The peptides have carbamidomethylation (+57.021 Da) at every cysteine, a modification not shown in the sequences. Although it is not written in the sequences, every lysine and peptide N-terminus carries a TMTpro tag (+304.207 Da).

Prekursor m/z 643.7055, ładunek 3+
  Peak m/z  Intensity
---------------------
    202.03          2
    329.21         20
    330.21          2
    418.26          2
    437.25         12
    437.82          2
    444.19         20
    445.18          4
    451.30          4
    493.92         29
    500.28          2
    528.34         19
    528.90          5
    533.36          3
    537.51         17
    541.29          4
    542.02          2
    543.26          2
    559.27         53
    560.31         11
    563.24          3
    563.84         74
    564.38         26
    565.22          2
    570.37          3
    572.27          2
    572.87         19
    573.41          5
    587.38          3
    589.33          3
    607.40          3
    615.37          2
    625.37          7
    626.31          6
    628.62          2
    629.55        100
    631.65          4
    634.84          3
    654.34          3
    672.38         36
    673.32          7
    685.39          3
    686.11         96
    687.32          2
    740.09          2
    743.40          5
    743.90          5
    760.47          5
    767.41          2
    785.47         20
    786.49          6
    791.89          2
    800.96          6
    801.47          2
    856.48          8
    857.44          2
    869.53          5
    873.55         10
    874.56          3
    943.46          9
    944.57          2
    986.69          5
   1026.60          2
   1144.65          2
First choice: EVLGGLLSALLDDPGR
Certainty: 99%
Next best: none
Modifications: only the fixed ones
Error: +2.2 ppm
Cleavages seen: 10 of 15
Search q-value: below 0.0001
Observed mass: 1928.095 Da
Residues the ladder does not order: E1-V2, L3-G5, P14-R16
Peaks accounted for: 329.21 -> y3, 444.19 -> y4, 559.27 -> y5, 672.38 -> y6, 785.47 -> y7, 856.48 -> y8, 943.46 -> y9, 533.36 -> b2, 760.47 -> b5, 873.55 -> b6, 437.25 -> b6^2, 986.69 -> b7, 493.92 -> b7^2, 537.51 -> b8^2, 1144.65 -> b9, 572.87 -> b9^2, 629.55 -> b10^2, 686.11 -> b11^2, 800.96 -> b13^2, 541.29 -> y5-H2O, 654.34 -> y6-H2O, 528.34 -> b8-H2O^2, 563.84 -> b9-H2O^2, 445.18 -> y4 iso1, 560.31 -> y5 iso1, 673.32 -> y6 iso1, 786.49 -> y7 iso1, 857.44 -> y8 iso1, 874.56 -> b6 iso1, 944.57 -> y9 iso1

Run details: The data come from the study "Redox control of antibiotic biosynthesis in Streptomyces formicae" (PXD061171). Species of origin: Streptomyces formicae. Sample conditions: material: whole-cell biomass; medium: SFM agar; time: 5 days growth. The proteins underwent trypsin digestion. Precursors were fragmented using CID; instrument: Orbitrap Eclipse. The fragment scans are low resolution (about ±0.5 m/z).